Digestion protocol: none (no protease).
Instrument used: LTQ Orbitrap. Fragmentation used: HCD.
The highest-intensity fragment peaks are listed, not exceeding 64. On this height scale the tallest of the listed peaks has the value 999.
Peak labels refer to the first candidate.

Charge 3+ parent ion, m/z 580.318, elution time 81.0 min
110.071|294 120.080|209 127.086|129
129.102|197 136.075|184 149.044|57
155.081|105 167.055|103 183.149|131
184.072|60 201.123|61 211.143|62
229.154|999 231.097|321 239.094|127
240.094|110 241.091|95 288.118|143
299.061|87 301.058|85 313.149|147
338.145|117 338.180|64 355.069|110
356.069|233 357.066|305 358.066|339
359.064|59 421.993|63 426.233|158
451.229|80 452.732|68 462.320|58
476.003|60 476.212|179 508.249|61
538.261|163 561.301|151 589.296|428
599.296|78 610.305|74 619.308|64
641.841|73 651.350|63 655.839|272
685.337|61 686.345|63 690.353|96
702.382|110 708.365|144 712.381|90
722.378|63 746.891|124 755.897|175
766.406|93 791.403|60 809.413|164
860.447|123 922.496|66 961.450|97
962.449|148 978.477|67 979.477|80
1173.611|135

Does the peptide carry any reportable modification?
No.

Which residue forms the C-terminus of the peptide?
Leucine or isoleucine [L/I].

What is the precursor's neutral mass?
Mass (neutral) 1737.932 Da, computed as (m/z − 1.00728) × 3.

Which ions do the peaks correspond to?
229.154 = y2, 589.296 = b5, 110.071 = Imm-H, 655.839 = b12^2, 136.075 = Imm-Y, 476.212 = internal PSQY, 755.897 = b14^2, 426.233 = b4, 561.301 = a5, 313.149 = internal PSQ, 1173.611 = b11, 183.149 = a2, 746.891 = b14-H2O^2, 860.447 = b8, 338.145 = internal AEH, 702.382 = b6, 766.406 = y7, 712.381 = b13^2, 451.229 = internal LAEH, 338.180 = internal HLS, 211.143 = b2

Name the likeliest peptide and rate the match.
LPSQYITGLAEHLSPL [secure, 98%]

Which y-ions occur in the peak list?
y2 and y7.

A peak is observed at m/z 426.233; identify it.
It is b4 at m/z 426.233: the first 4 residues (LPSQ), charge 1+.